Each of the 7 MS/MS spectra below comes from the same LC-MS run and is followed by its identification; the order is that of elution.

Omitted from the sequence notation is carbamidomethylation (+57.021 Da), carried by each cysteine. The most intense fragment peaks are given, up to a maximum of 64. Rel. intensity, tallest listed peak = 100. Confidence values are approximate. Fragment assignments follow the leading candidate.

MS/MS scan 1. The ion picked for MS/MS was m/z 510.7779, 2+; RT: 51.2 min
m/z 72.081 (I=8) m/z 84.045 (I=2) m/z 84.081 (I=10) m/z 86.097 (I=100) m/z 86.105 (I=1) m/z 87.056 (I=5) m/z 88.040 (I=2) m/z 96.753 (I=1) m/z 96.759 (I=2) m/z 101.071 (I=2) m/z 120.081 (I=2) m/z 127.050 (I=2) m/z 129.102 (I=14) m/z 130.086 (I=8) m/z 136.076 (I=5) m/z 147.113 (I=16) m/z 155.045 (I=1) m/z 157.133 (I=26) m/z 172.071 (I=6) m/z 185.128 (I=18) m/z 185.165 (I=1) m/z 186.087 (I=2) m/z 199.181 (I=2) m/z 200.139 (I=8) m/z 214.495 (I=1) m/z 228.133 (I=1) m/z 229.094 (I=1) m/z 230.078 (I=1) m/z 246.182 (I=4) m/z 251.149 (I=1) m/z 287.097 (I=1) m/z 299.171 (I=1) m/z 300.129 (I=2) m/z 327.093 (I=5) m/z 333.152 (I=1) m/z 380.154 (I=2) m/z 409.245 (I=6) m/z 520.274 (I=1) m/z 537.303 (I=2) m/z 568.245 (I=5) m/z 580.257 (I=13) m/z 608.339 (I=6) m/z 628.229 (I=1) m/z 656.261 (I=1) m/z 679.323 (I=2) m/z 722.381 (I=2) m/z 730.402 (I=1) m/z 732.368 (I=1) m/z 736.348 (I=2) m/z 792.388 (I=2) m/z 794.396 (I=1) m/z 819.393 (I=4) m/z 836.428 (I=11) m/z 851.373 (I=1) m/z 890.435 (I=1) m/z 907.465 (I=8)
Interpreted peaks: 72.08 is imm(V), 84.05 is imm(Q-NH3), 84.08 is imm(K-NH3), 86.10 is imm(L/I), 87.06 is imm(N), 101.07 is imm(Q), 129.10 is y1-H2O, 130.09 is y1-NH3, 136.08 is imm(Y), 147.11 is y1, 157.13 is a2, 185.13 is b2, 186.09 is internal AN, 229.09 is internal NN, 246.18 is y2, 299.17 is b3, 300.13 is internal ANN, 409.25 is y3, 520.27 is y4-NH3, 537.30 is y4, 608.34 is y5, 722.38 is y6, 819.39 is y7-NH3, 836.43 is y7, 890.44 is y8-NH3, 907.47 is y8
Rank 1: IANNAQYVK [firm, 99%]
Precursor error: +1.2 ppm | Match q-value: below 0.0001
Probably mixed in: GNDGVCCIK, charge 2, m/z 511.72; its peaks: 172.07 is b2, 287.10 is b3, 580.26 is y4, 679.32 is y5, 736.35 is y6, 851.37 is y7

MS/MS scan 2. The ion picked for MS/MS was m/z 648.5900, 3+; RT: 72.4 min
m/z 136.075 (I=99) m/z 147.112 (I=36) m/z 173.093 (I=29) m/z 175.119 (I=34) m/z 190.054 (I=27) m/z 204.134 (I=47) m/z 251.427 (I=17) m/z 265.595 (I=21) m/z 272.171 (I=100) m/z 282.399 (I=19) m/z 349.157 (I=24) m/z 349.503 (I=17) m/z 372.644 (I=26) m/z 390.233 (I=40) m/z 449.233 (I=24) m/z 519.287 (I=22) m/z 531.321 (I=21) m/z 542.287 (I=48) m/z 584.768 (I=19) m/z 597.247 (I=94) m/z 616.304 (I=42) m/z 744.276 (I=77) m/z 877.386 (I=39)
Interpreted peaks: 136.08 is imm(Y), 147.11 is y1, 204.13 is y2, 372.64 is b6++, 390.23 is y4, 597.25 is b5, 744.28 is b6, 877.39 is y8
Rank 1: HIDCAM(ox)CYDNEESVGK [good, 90%]
Precursor error: -0.7 ppm | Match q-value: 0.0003

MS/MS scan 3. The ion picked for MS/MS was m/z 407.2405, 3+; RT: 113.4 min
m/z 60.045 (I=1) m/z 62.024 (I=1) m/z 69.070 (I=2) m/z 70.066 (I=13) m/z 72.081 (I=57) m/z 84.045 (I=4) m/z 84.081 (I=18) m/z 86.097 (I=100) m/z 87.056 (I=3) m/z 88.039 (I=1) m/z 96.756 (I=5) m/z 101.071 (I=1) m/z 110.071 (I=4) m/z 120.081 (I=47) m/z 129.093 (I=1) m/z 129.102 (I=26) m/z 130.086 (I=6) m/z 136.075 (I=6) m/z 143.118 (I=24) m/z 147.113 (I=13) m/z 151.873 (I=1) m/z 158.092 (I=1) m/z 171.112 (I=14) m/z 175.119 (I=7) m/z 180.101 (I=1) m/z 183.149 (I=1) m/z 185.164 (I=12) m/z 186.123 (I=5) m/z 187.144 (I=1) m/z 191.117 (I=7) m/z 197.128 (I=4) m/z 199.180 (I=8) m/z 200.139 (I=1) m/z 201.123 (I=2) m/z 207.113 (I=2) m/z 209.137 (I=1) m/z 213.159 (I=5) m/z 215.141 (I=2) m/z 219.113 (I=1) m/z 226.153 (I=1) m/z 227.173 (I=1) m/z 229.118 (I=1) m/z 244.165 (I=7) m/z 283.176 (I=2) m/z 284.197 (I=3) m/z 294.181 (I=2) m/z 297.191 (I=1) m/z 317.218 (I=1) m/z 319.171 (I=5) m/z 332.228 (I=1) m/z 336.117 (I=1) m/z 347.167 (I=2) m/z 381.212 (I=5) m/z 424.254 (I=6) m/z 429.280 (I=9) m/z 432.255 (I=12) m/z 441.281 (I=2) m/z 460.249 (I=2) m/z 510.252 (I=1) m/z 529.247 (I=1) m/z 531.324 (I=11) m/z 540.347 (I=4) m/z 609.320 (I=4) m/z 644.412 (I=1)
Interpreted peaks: 60.05 is imm(S), 72.08 is imm(V), 84.05 is imm(E-H2O), 84.08 is imm(K-NH3), 87.06 is imm(N), 120.08 is imm(F), 129.10 is y1-H2O, 130.09 is y1-NH3, 147.11 is y1, 294.18 is y2, 297.19 is b6-H2O++, 381.21 is y3, 424.25 is b4-NH3, 441.28 is b4, 510.25 is y4, 540.35 is b5, 609.32 is y5
Rank 1: KVVNVAVESFK [firm, 99%]
Precursor error: +2.0 ppm | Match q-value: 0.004
Probably mixed in: AVIVLSGR, charge 2, m/z 407.76; its peaks: 171.11 is b2, 175.12 is y1, 284.20 is b3, 319.17 is y3, 432.26 is y4, 531.32 is y5

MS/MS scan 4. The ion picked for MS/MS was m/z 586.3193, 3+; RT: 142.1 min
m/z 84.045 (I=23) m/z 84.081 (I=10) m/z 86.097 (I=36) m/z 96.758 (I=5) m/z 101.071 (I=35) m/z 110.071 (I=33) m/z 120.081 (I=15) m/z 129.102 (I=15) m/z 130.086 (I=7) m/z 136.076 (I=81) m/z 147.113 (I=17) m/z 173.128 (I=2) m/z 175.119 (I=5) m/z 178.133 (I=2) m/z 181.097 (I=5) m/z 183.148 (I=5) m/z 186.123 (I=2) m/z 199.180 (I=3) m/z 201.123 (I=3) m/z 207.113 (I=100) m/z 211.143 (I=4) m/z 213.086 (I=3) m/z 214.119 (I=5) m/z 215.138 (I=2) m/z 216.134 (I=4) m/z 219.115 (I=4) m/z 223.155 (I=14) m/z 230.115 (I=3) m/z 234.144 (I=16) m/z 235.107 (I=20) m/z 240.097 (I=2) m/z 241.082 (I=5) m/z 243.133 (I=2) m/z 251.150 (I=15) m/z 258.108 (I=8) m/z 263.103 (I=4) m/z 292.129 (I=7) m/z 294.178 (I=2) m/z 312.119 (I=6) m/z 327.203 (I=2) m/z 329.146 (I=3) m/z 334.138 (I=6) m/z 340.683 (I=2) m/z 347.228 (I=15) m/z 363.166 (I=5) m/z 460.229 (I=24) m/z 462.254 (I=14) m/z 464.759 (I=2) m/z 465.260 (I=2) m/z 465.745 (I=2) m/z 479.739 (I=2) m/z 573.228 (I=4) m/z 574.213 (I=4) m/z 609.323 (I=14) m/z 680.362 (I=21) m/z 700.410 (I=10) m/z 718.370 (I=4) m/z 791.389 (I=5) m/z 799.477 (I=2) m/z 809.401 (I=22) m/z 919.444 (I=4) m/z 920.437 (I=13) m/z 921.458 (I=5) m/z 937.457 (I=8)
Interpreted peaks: 84.05 is imm(E-H2O), 86.10 is imm(L/I), 101.07 is imm(Q), 110.07 is imm(H), 175.12 is y1, 223.16 is a2, 251.15 is b2, 479.74 is b8++, 700.41 is y7, 799.48 is y8
Rank 1: HLLVENDHVGAVIGQR [good, 90%]
Precursor error: -1.1 ppm | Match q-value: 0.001
Probably mixed in: AYQEAFDLSK, charge 2, m/z 586.28; its peaks: 147.11 is y1, 234.14 is y2, 235.11 is b2, 347.23 is y3, 363.17 is b3, 462.25 is y4, 609.32 is y5, 680.36 is y6, 809.40 is y7, 937.46 is y8

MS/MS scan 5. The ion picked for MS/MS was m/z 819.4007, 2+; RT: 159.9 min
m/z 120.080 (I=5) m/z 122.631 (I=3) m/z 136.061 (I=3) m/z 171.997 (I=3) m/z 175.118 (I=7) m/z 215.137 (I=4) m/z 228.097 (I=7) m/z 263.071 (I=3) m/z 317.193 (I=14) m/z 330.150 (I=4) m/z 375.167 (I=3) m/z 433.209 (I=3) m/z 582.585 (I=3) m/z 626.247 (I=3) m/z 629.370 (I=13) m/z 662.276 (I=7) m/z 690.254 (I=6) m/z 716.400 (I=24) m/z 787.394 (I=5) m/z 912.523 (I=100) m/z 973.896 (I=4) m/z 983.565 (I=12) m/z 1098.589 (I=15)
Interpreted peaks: 120.08 is imm(F), 175.12 is y1, 228.10 is b3-H2O, 263.07 is internal M(ox)D, 317.19 is y3, 375.17 is b4-H2O, 629.37 is y7, 662.28 is b7-CH4SO, 716.40 is y8, 912.52 is y10, 983.57 is y11, 1098.59 is y12
Rank 1: GSTFM(ox)DAPVSGGVVAAR [good, 90%]
Precursor error: -0.6 ppm | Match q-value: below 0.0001

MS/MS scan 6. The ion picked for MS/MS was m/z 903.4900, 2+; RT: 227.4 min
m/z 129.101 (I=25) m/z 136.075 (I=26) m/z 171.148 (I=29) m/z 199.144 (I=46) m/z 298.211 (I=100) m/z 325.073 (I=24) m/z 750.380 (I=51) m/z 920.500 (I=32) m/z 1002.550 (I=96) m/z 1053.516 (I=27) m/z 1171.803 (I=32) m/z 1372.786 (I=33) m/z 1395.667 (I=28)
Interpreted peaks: 171.15 is a2, 199.14 is b2, 298.21 is b3, 750.38 is y7, 920.50 is y9, 1395.67 is y14
Rank 1: VVVITGSTEGIGFATAQR [good, 90%]
Precursor error: -1.6 ppm | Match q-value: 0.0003

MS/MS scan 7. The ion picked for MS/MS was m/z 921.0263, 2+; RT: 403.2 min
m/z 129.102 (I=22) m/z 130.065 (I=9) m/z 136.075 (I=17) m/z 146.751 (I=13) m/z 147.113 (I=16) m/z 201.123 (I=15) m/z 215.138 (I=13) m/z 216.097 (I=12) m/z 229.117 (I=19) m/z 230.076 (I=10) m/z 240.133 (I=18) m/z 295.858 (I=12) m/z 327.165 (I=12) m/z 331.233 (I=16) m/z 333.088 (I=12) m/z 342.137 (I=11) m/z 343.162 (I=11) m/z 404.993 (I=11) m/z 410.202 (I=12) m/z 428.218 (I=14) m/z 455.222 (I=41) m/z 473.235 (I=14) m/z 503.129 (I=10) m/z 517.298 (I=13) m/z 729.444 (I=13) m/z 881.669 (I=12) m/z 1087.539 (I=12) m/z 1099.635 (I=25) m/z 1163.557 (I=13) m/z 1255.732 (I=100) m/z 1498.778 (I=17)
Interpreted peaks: 129.10 is y1-H2O, 147.11 is y1, 201.12 is b2, 215.14 is internal TI, 216.10 is internal NT, 229.12 is internal VE, 240.13 is b3-H2O, 331.23 is y3, 455.22 is b5-H2O, 473.24 is b5, 517.30 is y5, 729.44 is y7, 1099.64 is y11, 1255.73 is y13
Rank 1: LSGNTIGVEAAVVIADALK [good, 90%]
Precursor error: +4.1 ppm | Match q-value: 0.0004

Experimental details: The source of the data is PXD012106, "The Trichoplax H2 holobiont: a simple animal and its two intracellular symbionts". Material from Trichoplax sp. H2 was analysed. Recorded for this sample: material: whole animals. The peptides come from proteins digested with trypsin. The instrument in this experiment was Q Exactive; ions were fragmented by HCD.